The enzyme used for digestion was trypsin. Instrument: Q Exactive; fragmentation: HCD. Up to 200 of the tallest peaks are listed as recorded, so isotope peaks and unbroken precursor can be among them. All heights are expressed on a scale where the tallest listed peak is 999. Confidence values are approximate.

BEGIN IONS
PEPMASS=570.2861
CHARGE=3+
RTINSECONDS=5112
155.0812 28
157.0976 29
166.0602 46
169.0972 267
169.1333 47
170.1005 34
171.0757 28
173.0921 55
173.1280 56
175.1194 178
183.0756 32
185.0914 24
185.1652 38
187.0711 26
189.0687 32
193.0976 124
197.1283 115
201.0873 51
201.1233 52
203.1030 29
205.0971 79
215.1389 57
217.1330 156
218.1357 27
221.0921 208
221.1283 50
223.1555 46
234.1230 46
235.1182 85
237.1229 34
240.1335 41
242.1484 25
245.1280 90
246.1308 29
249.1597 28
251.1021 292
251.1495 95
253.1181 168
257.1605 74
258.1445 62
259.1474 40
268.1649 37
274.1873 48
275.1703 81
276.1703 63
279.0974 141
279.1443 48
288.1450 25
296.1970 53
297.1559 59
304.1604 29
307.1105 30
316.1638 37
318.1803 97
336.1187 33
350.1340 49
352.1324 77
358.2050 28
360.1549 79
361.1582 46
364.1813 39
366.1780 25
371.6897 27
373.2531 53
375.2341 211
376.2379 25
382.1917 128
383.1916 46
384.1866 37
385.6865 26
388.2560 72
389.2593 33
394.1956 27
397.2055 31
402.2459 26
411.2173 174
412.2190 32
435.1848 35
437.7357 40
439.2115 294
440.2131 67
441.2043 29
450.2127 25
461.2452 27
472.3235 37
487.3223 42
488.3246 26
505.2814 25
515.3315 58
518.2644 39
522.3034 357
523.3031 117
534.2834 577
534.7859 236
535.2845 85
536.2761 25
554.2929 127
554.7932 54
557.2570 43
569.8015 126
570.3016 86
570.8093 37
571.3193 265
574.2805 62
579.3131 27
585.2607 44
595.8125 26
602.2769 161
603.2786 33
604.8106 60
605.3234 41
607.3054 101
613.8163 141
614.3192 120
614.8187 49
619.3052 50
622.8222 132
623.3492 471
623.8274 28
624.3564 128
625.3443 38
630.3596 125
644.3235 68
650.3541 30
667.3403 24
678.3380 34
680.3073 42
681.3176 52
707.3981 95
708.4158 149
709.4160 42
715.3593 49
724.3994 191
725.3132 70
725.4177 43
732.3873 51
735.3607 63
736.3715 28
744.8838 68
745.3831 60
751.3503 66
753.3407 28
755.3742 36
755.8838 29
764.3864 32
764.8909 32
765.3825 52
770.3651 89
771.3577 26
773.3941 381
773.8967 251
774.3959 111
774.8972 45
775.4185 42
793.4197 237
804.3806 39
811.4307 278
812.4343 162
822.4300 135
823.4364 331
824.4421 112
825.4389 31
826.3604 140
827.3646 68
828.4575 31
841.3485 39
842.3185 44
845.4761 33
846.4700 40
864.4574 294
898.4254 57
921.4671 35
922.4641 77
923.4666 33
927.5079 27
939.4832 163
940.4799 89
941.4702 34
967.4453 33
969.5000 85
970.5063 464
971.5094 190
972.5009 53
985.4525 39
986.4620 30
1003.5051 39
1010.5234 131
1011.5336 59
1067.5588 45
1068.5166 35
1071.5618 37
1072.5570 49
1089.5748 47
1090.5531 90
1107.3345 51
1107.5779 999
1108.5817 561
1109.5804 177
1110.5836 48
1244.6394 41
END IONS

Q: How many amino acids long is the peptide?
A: It has 15 residues.

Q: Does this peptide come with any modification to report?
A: Negative.

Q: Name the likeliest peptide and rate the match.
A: YGMIHPAQSTTFTVR (0.99)

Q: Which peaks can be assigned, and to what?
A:
173.1280 int. TV-CO
175.1194 y1
185.0914 int. TT-H2O
189.0687 int. GM
193.0976 a2
201.1233 int. TV
203.1030 int. TT
221.0921 b2
223.1555 int. IH-CO
235.1182 int. HP
251.1495 int. IH
257.1605 y2-NH3
274.1873 y2
297.1559 int. PAQ
352.1324 b3
358.2050 y3-NH3
375.2341 y3
376.2379 y3 iso1
382.1917 int. MIH
383.1916 int. MIH iso1
384.1866 int. PAQS
385.6865 b7^2
439.2115 int. GMIH
440.2131 int. GMIH iso1
441.2043 b8-NH3^2
461.2452 y8-H2O^2
505.2814 y4-NH3
522.3034 y4
523.3031 y4 iso1
554.2929 y10^2
554.7932 y10^2 iso1
574.2805 a5
602.2769 b5
603.2786 b5 iso1
613.8163 y11-H2O^2
614.3192 y11-H2O^2 iso1
614.8187 y11-H2O^2 iso2
622.8222 y11^2
623.3492 y5
624.3564 y5 iso1
681.3176 b6-H2O
724.3994 y6
744.8838 y13^2
745.3831 y13^2 iso1
764.3864 y14-H2O^2
764.8909 y14-H2O^2 iso1
770.3651 b7
773.3941 y14^2
773.8967 y14^2 iso1
774.3959 y14^2 iso2
774.8972 y14^2 iso3
793.4197 y7-H2O
811.4307 y7
812.4343 y7 iso1
898.4254 b8
922.4641 y8-NH3
923.4666 y8-NH3 iso1
939.4832 y8
940.4799 y8 iso1
967.4453 b9-H2O
985.4525 b9
986.4620 b9 iso1
1010.5234 y9
1011.5336 y9 iso1
1089.5748 y10-H2O
1090.5531 y10-NH3
1107.5779 y10
1108.5817 y10 iso1
1109.5804 y10 iso2
1110.5836 y10 iso3
1244.6394 y11
Probably co-isolated: APFDGYVIQK/2 at m/z 569.30, with b2 169.0972, y2 275.1703, b3 316.1638, y3 388.2560, y4 487.3223, y7 822.4300, y8 969.5000